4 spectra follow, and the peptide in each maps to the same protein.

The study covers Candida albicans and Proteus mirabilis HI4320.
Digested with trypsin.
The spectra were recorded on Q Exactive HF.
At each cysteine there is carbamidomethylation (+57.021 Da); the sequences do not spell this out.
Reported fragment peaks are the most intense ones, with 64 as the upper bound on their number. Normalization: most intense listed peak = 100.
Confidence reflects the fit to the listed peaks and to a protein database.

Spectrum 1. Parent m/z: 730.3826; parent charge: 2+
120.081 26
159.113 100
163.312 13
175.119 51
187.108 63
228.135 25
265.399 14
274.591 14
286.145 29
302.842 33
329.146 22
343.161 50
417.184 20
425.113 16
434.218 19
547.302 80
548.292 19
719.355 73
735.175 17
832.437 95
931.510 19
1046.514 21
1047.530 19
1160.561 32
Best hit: SVLNDVLGDLMQR (confidence 99%)
Assignments:
m/z 175.119: y1
m/z 434.218: y3
m/z 547.302: y4
m/z 719.355: y6
m/z 832.437: y7
m/z 931.510: y8
m/z 1160.561: y10
m/z 187.108: b2
m/z 159.113: a2
m/z 228.135: int. LN
m/z 329.146: int. NDV
m/z 343.161: int. LND
m/z 417.184: int. GDLM

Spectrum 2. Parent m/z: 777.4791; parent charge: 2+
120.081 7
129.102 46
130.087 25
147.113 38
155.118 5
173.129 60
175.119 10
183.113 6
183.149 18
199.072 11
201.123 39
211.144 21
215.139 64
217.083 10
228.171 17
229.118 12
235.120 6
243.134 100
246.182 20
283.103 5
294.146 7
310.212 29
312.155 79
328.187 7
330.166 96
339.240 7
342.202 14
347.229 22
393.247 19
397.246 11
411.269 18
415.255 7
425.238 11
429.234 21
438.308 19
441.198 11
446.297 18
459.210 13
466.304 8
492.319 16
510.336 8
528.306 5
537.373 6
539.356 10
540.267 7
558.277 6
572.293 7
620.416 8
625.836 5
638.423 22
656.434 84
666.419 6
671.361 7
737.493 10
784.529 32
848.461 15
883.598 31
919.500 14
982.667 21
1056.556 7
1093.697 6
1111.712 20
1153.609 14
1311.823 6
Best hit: LESIEVVKPIVTVK (confidence 99%)
Assignments:
m/z 147.113: y1
m/z 246.182: y2
m/z 347.229: y3
m/z 446.297: y4
m/z 656.434: y6
m/z 784.529: y7
m/z 883.598: y8
m/z 982.667: y9
m/z 1111.712: y10
m/z 1311.823: y12
m/z 243.134: b2
m/z 330.166: b3
m/z 572.293: b5
m/z 671.361: b6
m/z 129.102: y1-H2O
m/z 130.087: y1-NH3
m/z 228.171: y2-H2O
m/z 638.423: y6-H2O
m/z 1093.697: y10-H2O
m/z 312.155: b3-H2O
m/z 425.238: b4-H2O
m/z 215.139: a2
m/z 173.129: int. SI-CO
m/z 183.113: int. SI-H2O
m/z 183.149: int. PI-CO
m/z 199.072: int. ES-H2O
m/z 201.123: int. SI
m/z 211.144: int. PI
m/z 217.083: int. ES
m/z 229.118: int. EV
m/z 310.212: int. PIV
m/z 328.187: int. EVV
m/z 339.240: int. KPI
m/z 342.202: int. IEV
m/z 429.234: int. SIEV
m/z 438.308: int. VKPI
m/z 459.210: int. ESIE

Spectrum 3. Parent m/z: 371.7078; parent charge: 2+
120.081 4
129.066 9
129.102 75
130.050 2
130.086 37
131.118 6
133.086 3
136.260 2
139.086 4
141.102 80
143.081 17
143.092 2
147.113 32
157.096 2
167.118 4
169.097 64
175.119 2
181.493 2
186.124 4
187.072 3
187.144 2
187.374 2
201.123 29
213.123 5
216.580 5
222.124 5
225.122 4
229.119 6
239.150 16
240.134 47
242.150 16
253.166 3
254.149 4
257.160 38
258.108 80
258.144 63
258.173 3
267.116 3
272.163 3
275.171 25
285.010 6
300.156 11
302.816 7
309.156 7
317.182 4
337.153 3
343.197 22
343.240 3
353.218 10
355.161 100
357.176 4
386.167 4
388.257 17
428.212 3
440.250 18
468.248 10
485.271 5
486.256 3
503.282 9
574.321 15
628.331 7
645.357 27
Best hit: PAADIQK (confidence 99%)
Assignments:
m/z 147.113: y1
m/z 275.171: y2
m/z 388.257: y3
m/z 503.282: y4
m/z 574.321: y5
m/z 645.357: y6
m/z 169.097: b2
m/z 240.134: b3
m/z 355.161: b4
m/z 468.248: b5
m/z 129.102: y1-H2O
m/z 130.086: y1-NH3
m/z 257.160: y2-H2O
m/z 258.144: y2-NH3
m/z 485.271: y4-H2O
m/z 486.256: y4-NH3
m/z 628.331: y6-NH3
m/z 222.124: b3-H2O
m/z 337.153: b4-H2O
m/z 141.102: a2
m/z 440.250: a5
m/z 143.081: int. AA
m/z 187.072: int. AD
m/z 201.123: int. DI-CO
m/z 229.119: int. DI
m/z 242.150: int. IQ
m/z 258.108: int. AAD
m/z 300.156: int. ADI
m/z 357.176: int. DIQ
m/z 428.212: int. ADIQ

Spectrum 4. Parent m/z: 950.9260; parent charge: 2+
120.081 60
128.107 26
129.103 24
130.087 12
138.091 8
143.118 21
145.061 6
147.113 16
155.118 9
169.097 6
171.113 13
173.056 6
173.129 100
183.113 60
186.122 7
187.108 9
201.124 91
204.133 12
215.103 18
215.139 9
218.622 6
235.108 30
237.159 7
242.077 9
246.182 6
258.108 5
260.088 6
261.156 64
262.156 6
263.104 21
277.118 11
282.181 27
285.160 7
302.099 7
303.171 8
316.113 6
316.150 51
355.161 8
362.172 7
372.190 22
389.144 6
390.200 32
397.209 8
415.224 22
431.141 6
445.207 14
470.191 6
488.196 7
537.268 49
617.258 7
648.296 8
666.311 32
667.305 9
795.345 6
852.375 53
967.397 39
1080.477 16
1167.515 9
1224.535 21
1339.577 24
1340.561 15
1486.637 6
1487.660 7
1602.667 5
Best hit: VTVDFN[Deamidated]GSIDGEEFEGGK (confidence 99%)
Assignments:
m/z 147.113: y1
m/z 204.133: y2
m/z 261.156: y3
m/z 390.200: y4
m/z 537.268: y5
m/z 666.311: y6
m/z 795.345: y7
m/z 852.375: y8
m/z 967.397: y9
m/z 1080.477: y10
m/z 1167.515: y11
m/z 1224.535: y12
m/z 1339.577: y13
m/z 1486.637: y14
m/z 201.124: b2
m/z 415.224: b4
m/z 129.103: y1-H2O
m/z 130.087: y1-NH3
m/z 186.122: y2-H2O
m/z 187.108: y2-NH3
m/z 372.190: y4-H2O
m/z 648.296: y6-H2O
m/z 183.113: b2-H2O
m/z 282.181: b3-H2O
m/z 397.209: b4-H2O
m/z 173.129: a2
m/z 145.061: int. GS
m/z 173.056: int. N[Deamidated]G
m/z 215.103: int. VD
m/z 235.108: int. DF-CO
m/z 242.077: int. N[Deamidated]GS-H2O
m/z 260.088: int. N[Deamidated]GS
m/z 263.104: int. DF
m/z 277.118: int. EF
m/z 302.099: int. DGE
m/z 316.113: int. GEE
m/z 316.150: int. TVD
m/z 362.172: int. VDF
m/z 431.141: int. DGEE
m/z 120.081: imm. F

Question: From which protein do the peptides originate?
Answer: Trigger factor (tig, B4EU52, Proteus mirabilis).

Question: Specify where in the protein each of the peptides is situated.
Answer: PAADIQK (20-26), SVLNDVLGDLMQR (61-73), LESIEVVKPIVTVK (120-133), VTVDFNGSIDGEEFEGGK (164-181).

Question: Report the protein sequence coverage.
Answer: 52 of its 434 residues (12%).